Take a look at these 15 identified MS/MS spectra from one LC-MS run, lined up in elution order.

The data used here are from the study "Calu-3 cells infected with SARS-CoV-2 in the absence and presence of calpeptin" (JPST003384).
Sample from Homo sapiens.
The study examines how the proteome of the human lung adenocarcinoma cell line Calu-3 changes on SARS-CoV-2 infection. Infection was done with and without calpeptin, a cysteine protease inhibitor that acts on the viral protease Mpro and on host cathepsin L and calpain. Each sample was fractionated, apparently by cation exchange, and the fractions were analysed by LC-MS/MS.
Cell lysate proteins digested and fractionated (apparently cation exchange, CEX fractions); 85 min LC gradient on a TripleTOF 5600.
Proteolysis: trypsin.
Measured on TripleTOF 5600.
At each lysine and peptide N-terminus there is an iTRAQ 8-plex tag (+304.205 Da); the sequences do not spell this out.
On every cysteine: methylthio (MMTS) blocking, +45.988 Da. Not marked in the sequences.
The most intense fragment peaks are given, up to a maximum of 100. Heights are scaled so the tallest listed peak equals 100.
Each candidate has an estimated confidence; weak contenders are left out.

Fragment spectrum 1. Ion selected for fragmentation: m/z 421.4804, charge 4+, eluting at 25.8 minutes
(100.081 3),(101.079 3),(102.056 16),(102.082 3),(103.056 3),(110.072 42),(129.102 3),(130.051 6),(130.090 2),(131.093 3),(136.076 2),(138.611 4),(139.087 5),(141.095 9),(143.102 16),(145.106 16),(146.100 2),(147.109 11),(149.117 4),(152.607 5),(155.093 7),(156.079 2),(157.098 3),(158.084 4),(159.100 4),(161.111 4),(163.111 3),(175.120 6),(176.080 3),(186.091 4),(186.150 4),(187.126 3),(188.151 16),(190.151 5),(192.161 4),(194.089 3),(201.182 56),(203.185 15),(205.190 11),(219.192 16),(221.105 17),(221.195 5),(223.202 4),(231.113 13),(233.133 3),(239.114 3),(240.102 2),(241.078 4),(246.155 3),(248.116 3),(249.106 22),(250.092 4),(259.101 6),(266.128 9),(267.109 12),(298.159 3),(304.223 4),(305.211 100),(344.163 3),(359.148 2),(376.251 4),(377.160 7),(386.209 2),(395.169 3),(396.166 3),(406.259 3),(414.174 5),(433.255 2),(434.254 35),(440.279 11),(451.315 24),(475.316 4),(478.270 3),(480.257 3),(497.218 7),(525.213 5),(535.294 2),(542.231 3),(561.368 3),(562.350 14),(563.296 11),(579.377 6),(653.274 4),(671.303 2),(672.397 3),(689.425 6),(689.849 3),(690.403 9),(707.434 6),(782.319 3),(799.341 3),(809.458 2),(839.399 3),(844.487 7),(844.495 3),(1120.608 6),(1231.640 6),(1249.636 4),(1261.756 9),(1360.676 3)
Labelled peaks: 451.315 y1+ +K; 579.377 y2+ +Q; 707.434 y3+ +Q; 844.495 y4+ +H; 1120.608 y6+ +FE; 1249.636 y7+ +E; 434.254 b1+ +E; 563.296 b2+ +E; 839.399 b4+ +FE; 561.368 y2-H2O+; 562.350 y2-NH3+; 689.425 y3-H2O+; 690.403 y3-NH3+; 478.270 y5-H2O++; 1231.640 y7-H2O+; 406.259 a1+; 535.294 a2+; 395.169 int(EHQ); 396.166 int(FEH-H2O); 414.174 int(FEH); 542.231 int(FEHQ); 102.056 imm(E); 110.072 imm(H); 305.211 tag ion
Matches:
#1 EEFEHQQK, confident, 99%
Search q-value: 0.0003
Neutral mass: 1681.892 Da
Stretches of unproven order: F3-E4

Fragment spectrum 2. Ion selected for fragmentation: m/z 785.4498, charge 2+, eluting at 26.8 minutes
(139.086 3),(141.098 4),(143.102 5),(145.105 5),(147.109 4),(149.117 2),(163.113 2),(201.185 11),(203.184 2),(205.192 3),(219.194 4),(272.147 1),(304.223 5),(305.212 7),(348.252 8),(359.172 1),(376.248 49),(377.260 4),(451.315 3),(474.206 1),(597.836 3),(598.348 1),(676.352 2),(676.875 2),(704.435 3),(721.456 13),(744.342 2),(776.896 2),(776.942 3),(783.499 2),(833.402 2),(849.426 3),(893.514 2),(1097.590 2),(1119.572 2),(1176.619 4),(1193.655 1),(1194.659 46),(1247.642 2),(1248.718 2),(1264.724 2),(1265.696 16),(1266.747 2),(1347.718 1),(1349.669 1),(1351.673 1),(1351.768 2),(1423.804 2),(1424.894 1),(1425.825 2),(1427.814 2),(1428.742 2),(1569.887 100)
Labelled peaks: 451.315 y1+ +K; 721.456 y3+ +NR; 893.514 y5+ +GD; 1097.590 y7+ +GF; 1194.659 y8+ +P; 597.836 y8++; 376.248 b1+ +A; 849.426 b6+; 1119.572 b8+ +NR; 704.435 y3-NH3+; 1176.619 y8-H2O+; 348.252 a1+; 776.942 precursor-NH3++; 1569.887 precursor+; 305.212 tag ion
Matches:
#1 APGFGDNRK, confident, 98%
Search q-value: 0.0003
Neutral mass: 1568.885 Da
Stretches of unproven order: G3-F4, G5-D6, N7-R8

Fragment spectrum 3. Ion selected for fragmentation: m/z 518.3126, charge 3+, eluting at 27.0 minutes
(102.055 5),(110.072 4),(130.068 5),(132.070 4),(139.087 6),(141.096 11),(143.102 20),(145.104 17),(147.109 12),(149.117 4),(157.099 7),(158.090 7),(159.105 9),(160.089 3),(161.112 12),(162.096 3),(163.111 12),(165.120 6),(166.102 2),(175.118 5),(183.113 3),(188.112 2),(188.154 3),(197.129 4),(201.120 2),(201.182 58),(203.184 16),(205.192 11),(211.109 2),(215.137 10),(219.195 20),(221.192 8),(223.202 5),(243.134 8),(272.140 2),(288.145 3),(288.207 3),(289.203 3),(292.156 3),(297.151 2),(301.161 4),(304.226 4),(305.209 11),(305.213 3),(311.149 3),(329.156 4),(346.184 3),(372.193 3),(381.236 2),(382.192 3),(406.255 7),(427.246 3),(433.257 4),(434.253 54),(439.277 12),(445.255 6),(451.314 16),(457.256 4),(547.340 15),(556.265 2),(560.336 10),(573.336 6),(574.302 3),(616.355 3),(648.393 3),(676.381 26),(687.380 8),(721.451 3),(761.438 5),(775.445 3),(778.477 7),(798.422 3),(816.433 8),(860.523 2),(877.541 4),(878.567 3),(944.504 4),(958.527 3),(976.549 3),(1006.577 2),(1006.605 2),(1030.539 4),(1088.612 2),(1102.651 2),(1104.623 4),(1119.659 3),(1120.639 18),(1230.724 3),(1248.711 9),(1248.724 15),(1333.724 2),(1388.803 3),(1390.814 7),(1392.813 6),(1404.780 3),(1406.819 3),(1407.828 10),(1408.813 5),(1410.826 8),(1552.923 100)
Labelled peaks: 451.314 y1+ +K; 721.451 y4+ +GGR; 778.477 y5+ +G; 877.541 y6+ +V; 439.277 y6++; 1006.605 y7+ +E; 1119.659 y8+ +I; 560.336 y8++; 434.253 b1+ +E; 547.340 b2+ +I; 676.381 b3+ +E; 775.445 b4+ +V; 761.438 y5-NH3+; 381.236 y5-NH3++; 860.523 y6-NH3+; 1102.651 y8-NH3+; 406.255 a1+; 648.393 a3+; 1552.923 precursor+; 102.055 imm(E); 305.209 tag ion
Matches:
#1 EIEVGGGRK, confident, 99%
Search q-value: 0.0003
Neutral mass: 1551.916 Da
Stretches of unproven order: G6-R8

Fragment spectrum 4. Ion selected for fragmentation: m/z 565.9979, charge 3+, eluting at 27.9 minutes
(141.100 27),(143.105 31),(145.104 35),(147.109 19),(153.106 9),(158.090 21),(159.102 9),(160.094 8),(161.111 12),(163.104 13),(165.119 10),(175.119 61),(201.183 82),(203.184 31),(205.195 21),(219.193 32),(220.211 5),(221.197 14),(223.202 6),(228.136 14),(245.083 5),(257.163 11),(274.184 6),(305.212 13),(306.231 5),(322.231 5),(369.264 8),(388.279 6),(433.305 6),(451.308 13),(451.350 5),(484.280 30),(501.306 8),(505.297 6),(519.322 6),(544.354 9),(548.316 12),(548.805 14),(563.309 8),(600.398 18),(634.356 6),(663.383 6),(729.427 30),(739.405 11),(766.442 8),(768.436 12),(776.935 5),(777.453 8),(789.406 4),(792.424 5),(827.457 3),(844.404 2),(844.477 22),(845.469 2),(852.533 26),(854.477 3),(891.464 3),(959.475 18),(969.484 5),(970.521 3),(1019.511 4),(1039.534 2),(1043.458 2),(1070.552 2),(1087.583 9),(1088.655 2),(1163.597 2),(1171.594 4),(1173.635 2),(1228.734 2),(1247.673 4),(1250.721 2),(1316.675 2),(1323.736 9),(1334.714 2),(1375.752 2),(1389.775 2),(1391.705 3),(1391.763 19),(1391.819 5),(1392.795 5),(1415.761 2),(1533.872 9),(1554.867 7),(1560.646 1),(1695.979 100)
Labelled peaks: 175.119 y1+ +R; 274.184 y2+ +V; 501.306 y4+ +QV; 729.427 y6+ +EV; 959.475 y8+ +DD; 369.264 b1++ +K; 852.533 b2+ +D; 484.280 b3++ +D; 548.805 b4++ +E; 1323.736 b6+ +VQ; 158.090 y1-NH3+; 257.163 y2-NH3+; 1695.979 precursor+; 305.212 tag ion
Matches:
#1 KDDEVQVVR, confident, 99%
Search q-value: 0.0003
Neutral mass: 1694.972 Da
Stretches of unproven order: none

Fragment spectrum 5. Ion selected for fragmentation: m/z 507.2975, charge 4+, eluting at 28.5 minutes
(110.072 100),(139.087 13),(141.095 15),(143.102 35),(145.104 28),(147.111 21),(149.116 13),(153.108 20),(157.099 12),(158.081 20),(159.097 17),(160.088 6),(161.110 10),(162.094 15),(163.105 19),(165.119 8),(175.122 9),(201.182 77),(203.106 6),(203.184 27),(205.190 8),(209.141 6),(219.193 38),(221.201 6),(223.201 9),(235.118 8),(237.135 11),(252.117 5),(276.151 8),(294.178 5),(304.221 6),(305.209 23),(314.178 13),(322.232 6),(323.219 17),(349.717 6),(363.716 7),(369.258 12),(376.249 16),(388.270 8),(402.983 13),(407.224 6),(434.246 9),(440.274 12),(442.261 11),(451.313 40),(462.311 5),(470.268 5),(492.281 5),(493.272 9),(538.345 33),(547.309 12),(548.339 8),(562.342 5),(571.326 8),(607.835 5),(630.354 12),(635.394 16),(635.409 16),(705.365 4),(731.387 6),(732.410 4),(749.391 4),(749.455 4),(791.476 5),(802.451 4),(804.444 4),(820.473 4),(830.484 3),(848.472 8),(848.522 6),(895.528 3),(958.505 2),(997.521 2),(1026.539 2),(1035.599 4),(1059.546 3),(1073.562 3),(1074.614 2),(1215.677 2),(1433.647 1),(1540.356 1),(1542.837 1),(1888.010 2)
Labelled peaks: 451.313 y1+ +K; 538.345 y2+ +S; 635.409 y3+ +P; 376.249 b1+ +A; 547.309 b3+ +NG; 749.391 b5+ +TT; 848.472 b6+ +V; 493.272 b7++ +H; 571.326 b9++ +VG; 630.354 b4-H2O+; 731.387 b5-H2O+; 110.072 imm(H); 305.209 tag ion
Matches:
#1 ANGTTVHVGIHPSK, confident, 99%
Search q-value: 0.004
Neutral mass: 2025.161 Da
Stretches of unproven order: N2-G3, V8-G9, I10-H11

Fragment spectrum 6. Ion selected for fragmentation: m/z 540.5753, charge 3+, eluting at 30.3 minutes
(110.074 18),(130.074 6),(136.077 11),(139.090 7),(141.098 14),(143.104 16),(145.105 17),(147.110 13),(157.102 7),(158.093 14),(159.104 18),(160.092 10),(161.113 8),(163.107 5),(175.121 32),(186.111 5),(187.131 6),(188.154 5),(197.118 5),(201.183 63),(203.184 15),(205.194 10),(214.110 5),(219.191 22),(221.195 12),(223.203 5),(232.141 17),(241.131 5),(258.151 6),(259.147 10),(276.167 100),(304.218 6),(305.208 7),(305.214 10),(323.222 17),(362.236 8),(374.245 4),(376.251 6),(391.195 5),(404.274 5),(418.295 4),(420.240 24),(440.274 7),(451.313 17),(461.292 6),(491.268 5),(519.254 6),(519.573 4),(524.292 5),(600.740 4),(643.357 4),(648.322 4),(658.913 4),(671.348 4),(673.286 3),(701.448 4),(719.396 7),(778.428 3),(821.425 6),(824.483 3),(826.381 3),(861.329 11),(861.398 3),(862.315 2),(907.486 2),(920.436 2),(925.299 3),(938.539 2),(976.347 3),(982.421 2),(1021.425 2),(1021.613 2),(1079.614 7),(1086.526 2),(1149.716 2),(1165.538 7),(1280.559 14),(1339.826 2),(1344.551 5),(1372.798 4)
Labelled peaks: 175.121 y1+ +R; 276.167 y2+ +T; 391.195 y3+ +D; 600.740 y9++; 420.240 b1+ +D; 1344.551 b8+; 158.093 y1-NH3+; 258.151 y2-H2O+; 130.074 y2-NH3++; 1280.559 b8-CH4SO+; 305.214 tag ion
Matches:
#1 DCM(ox)RELDDTR, probable, 90%
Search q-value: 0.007
Neutral mass: 1618.704 Da
Stretches of unproven order: C2-D7

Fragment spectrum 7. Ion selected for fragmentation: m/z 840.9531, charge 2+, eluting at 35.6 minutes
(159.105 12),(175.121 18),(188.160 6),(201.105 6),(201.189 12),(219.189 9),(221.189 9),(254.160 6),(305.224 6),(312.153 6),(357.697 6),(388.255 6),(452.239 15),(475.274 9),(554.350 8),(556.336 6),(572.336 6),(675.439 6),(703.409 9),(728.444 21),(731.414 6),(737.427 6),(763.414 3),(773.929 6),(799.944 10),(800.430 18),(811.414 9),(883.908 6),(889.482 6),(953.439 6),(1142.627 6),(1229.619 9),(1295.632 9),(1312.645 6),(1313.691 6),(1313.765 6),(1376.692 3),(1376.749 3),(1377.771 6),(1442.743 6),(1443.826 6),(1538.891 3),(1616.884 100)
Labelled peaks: 175.121 y1+ +R; 728.444 y6+; 1142.627 y10+; 452.239 b1+ +M(ox); 953.439 b6+; 475.274 b2-CH4SO+
Matches:
#1 M(ox)SVEADINGLRR, probable, 90%
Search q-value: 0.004
Neutral mass: 1679.892 Da
Stretches of unproven order: V3-D6, I7-R11

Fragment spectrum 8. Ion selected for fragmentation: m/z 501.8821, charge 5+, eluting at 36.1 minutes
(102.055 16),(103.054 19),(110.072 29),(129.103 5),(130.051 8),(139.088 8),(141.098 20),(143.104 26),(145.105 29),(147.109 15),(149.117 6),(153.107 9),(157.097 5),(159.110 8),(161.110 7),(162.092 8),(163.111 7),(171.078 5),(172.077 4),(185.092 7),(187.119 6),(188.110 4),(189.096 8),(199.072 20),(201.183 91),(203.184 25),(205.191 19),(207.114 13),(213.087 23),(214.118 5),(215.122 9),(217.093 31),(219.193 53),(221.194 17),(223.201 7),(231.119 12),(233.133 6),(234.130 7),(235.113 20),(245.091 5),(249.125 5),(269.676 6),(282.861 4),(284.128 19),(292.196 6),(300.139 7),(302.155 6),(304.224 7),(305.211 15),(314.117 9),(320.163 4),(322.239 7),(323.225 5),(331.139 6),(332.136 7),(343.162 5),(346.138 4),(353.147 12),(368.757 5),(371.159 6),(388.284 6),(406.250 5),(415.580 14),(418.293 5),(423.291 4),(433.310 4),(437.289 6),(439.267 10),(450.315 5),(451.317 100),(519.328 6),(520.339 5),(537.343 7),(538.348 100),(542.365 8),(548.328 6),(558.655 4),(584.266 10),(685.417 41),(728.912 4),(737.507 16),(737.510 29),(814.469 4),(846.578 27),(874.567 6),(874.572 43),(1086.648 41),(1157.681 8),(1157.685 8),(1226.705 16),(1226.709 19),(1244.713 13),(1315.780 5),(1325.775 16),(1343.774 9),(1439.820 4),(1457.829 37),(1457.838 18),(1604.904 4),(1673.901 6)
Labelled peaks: 451.317 y1+ +K; 538.348 y2+ +S; 269.676 y2++; 685.417 y3+ +F; 814.469 y4+ +E; 737.510 b1+ +K; 874.572 b2+ +H; 292.196 b2+++; 1086.648 b4+ +PD; 1157.685 b5+ +A; 1244.713 b6+ +S; 415.580 b6+++; 1343.774 b7+ +V; 1457.829 b8+ +N; 1604.904 b9+ +F; 433.310 y1-H2O+; 520.339 y2-H2O+; 1226.709 b6-H2O+; 1325.775 b7-H2O+; 1439.820 b8-H2O+; 1673.901 b10-H2O+; 846.578 a2+; 584.266 int(PDASVN); 102.055 imm(E); 110.072 imm(H); 305.211 tag ion
Matches:
#1 KHPDASVNFSEFSK, confident, 99%
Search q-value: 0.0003
Neutral mass: 2504.374 Da
Stretches of unproven order: P3-D4

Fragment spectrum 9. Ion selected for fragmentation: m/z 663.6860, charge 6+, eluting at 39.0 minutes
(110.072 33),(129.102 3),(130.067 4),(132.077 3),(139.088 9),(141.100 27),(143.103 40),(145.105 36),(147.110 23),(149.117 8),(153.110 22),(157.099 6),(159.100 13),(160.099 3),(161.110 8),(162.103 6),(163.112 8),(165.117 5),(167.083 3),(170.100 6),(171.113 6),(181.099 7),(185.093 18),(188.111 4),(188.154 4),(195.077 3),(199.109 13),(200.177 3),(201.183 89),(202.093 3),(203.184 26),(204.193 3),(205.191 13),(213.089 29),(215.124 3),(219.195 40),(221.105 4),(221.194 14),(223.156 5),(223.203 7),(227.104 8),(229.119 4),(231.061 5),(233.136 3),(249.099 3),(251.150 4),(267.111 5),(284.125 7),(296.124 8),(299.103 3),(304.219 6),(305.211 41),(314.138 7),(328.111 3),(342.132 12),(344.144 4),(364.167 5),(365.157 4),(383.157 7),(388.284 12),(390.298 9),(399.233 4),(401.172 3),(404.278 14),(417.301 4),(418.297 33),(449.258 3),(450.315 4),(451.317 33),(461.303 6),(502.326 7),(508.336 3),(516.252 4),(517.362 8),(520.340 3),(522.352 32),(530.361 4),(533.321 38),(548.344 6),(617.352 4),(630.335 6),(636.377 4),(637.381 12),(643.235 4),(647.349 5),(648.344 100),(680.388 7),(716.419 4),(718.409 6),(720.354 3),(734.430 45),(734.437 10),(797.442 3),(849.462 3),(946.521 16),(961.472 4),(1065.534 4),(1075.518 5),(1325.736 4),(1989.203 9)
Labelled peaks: 451.317 y1+ +K; 522.352 y2+ +A; 637.381 y3+ +D; 734.437 y4+ +P; 849.462 y5+ +D; 946.521 y6+ +P; 418.297 b1+ +I; 533.321 b2+ +D; 648.344 b3+ +D; 961.472 b6+ +PTD; 716.419 y4-H2O+; 630.335 b3-H2O+; 390.298 a1+; 284.125 int(PDA); 328.111 int(DDP); 342.132 int(PED); 643.235 int(PEDWD); 110.072 imm(H); 305.211 tag ion
Matches:
#1 IDDPTDSKPEDWDKPEHIPDPDAK, probable, 90%
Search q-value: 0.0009
Neutral mass: 3976.072 Da
Stretches of unproven order: P4-D6, S7-I18

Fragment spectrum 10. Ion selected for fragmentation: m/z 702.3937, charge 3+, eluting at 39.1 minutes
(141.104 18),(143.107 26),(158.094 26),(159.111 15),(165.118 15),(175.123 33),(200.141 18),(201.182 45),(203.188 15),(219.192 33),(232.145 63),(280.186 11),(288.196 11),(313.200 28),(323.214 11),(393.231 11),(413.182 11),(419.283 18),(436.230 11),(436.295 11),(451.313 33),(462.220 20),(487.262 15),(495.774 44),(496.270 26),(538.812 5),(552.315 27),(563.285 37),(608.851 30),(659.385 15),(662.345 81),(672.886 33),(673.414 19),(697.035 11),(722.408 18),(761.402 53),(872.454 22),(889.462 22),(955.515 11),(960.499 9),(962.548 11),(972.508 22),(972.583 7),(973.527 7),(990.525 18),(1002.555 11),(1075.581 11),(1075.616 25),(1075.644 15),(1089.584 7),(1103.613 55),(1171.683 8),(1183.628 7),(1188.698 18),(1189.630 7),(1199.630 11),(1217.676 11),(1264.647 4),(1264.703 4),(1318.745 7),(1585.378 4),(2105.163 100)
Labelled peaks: 232.145 y2+ +GR; 563.285 y5+ +TTE; 662.345 y6+ +V; 761.402 y7+ +V; 889.462 y8+ +Q; 1002.555 y9+ +I; 990.525 b7+; 495.774 b7++; 1103.613 b8+ +L; 552.315 b8++; 608.851 b9++ +I; 672.886 b10++ +Q; 722.408 b11++ +V; 158.094 y1-NH3+; 872.454 y8-NH3+; 436.230 y8-H2O++; 972.508 b7-H2O+; 487.262 b7-NH3++; 1075.616 a8+; 2105.163 precursor+
Matches:
#1 NRPSSGSLIQVVTTEGR, probable, 90%
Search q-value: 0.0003
Neutral mass: 2104.159 Da
Stretches of unproven order: N1-S7, T13-E15, G16-R17

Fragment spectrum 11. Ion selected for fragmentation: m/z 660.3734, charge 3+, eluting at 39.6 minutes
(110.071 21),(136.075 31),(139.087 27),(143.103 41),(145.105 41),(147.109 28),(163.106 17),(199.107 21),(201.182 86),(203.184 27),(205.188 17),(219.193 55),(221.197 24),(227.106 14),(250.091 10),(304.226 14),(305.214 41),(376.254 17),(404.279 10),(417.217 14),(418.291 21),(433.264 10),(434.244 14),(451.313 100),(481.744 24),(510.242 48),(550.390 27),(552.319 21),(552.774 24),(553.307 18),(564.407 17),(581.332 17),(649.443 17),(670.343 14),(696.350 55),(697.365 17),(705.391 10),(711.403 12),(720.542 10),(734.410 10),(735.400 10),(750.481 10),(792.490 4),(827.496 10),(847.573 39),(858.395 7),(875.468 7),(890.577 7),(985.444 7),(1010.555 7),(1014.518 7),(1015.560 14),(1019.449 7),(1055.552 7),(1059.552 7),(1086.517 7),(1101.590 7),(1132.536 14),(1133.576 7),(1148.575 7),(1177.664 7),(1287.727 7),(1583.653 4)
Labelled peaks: 451.313 y1+ +K; 550.390 y2+ +V; 649.443 y3+ +V; 581.332 b2+ +FE; 696.350 b3+ +D; 510.242 b6++ +HEG; 1132.536 b7+ +L; 110.071 imm(H); 305.214 tag ion
Matches:
#1 FEDHEGLPTVVK, confident, 99%
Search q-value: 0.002
Neutral mass: 1978.098 Da
Stretches of unproven order: F1-E2, H4-G6, P8-T9

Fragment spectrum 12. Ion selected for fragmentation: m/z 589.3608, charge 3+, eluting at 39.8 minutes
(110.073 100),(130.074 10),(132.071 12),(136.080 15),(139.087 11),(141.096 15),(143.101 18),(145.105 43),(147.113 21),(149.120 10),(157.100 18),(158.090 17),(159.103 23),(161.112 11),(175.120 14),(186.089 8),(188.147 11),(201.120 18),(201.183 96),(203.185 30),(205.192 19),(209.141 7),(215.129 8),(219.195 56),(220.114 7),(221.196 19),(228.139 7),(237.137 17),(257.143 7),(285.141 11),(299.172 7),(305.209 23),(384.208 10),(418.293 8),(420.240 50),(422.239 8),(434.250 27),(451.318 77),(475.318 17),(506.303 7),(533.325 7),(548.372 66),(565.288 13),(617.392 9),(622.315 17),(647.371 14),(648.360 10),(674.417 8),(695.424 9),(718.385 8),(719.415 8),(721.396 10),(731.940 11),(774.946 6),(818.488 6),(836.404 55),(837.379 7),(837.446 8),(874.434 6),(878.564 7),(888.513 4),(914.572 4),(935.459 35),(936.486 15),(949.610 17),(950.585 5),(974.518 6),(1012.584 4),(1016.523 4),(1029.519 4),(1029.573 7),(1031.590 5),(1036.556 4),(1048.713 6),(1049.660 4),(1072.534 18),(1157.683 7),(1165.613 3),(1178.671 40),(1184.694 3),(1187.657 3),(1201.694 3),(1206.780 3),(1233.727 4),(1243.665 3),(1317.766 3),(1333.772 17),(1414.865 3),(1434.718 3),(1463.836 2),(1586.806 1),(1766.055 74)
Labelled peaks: 451.318 y1+ +K; 878.564 y5+; 949.610 y6+ +A; 617.392 y9++ +NAV; 420.240 b1+ +D; 533.325 b2+ +I; 647.371 b3+ +N; 888.513 b6+ +AVA
Matches:
#1 DINAVAASLRK, probable, 90%
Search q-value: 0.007
Neutral mass: 1765.061 Da
Stretches of unproven order: A4-V5, A7-R10

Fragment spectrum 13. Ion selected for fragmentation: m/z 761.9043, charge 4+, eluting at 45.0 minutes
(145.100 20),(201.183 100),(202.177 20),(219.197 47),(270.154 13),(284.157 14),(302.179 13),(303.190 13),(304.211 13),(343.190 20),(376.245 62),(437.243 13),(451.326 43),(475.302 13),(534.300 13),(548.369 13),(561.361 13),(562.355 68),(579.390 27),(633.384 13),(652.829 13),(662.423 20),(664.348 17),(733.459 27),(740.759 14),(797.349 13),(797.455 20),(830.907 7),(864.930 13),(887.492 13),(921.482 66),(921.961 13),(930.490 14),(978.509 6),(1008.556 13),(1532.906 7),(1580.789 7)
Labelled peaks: 451.326 y1+ +K; 579.390 y2+ +Q; 797.455 y4+ +AM(ox); 376.245 b1+ +A; 633.384 b4+ +VTG; 534.300 b7++ +YRD; 664.348 b9++ +PY; 930.490 b15++; 562.355 y2-NH3+; 662.423 y3-CH4SO+; 733.459 y4-CH4SO+; 921.482 b15-H2O++; 921.961 b15-NH3++; 978.509 b16-NH3++; 548.369 a3+
Matches:
#1 AVTGYRDPYSGSTISLFQAM(ox)QK, probable, 90%
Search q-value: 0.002
Neutral mass: 3043.588 Da
Stretches of unproven order: V2-G4, Y5-D7, P8-Y9, S10-S15, L16-Q18, A19-M20

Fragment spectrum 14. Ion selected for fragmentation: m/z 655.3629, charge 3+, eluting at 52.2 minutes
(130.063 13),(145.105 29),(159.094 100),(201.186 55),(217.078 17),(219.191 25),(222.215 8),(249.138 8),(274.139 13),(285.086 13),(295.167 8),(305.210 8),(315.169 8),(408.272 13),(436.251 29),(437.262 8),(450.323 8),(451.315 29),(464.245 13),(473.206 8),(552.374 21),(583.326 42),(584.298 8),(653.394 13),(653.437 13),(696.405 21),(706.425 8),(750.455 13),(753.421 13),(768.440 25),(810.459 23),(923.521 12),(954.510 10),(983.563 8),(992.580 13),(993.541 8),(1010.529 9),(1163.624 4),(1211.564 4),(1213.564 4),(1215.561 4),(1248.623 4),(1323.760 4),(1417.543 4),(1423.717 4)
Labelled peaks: 451.315 y1+ +K; 552.374 y2+ +T; 768.440 y4+ +DT; 954.510 y5+ +W; 436.251 b1+ +M; 583.326 b2+ +F; 696.405 b3+ +I; 753.421 b4+ +G; 810.459 b5+ +G; 923.521 b6+ +L; 159.094 imm(W); 305.210 tag ion
Matches:
#1 MFIGGLSWDTTK, confident, 99%
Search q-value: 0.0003
Neutral mass: 1963.067 Da
Stretches of unproven order: D9-T10

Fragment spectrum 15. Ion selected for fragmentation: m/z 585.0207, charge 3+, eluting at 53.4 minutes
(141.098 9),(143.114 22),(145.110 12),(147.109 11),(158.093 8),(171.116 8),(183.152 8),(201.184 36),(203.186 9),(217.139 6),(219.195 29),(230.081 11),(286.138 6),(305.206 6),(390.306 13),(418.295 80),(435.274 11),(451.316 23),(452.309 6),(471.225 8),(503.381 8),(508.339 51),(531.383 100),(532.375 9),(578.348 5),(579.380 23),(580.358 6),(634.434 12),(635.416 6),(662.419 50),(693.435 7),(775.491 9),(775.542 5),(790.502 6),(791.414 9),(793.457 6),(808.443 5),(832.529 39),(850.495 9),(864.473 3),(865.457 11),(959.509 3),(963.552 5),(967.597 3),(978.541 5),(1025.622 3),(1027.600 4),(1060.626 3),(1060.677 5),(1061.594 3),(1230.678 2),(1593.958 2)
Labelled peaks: 451.316 y1+ +K; 508.339 y2+ +G; 579.380 y3+ +A; 808.443 y5+ +DN; 978.541 y7+ +GL; 418.295 b1+ +L; 531.383 b2+ +L; 662.419 b3+ +M; 775.491 b4+ +L; 832.529 b5+ +G; 1060.626 b7+ +LD; 791.414 y5-NH3+; 390.306 a1+; 503.381 a2+; 634.434 a3+; 286.138 int(GLD)
Matches:
#1 LLMLGLDNAGK, confident, 99%
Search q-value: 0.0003
Neutral mass: 1752.040 Da
Stretches of unproven order: none